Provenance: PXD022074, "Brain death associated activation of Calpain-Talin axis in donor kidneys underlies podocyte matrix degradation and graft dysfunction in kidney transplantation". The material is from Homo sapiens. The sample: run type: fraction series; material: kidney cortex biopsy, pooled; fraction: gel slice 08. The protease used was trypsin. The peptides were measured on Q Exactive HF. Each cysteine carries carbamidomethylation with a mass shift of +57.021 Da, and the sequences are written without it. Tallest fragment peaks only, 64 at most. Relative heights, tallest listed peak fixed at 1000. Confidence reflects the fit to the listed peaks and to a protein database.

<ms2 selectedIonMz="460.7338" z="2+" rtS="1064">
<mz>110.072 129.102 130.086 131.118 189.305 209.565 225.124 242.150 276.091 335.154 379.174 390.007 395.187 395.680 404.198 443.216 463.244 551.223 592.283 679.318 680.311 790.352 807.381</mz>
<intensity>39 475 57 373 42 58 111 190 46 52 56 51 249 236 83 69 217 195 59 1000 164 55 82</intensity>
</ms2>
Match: LQSECRK 99%
Precursor mass error: -1.6 ppm; Backbone bonds with an ion: 4 of 6; From protein: ARF GTPase-activating protein GIT1 (GIT1, Q9Y2X7); Position in protein: 712-718; Protein's organism: Homo sapiens
Identified fragments: 463.24 is y3, 592.28 is y4, 679.32 is y5, 807.38 is y6, 404.20 is y6++, 242.15 is b2, 129.10 is y1-H2O, 130.09 is y1-NH3, 790.35 is y6-NH3, 395.19 is y6-H2O++, 395.68 is y6-NH3++, 225.12 is b2-NH3, 379.17 is b6-NH3++